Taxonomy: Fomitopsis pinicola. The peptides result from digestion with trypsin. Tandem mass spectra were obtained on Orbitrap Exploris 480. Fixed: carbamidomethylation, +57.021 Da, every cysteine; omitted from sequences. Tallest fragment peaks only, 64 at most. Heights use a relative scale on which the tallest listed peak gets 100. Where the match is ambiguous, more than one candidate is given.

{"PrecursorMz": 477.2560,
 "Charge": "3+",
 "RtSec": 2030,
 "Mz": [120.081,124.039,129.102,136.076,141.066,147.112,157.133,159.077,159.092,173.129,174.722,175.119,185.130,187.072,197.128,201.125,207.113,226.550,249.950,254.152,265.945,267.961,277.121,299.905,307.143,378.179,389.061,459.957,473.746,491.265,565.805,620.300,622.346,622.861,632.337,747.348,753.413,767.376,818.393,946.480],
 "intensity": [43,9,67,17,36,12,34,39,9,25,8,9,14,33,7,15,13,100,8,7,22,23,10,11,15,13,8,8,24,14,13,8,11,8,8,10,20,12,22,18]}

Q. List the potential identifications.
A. GELAIKADELNEK
Probability correct: 99%

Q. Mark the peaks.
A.
129.10,y1-H2O
147.11,y1
159.08,a2
187.07,b2
473.75,y8^2
565.81,y10^2
622.35,y11^2
747.35,y6
818.39,y7
946.48,y8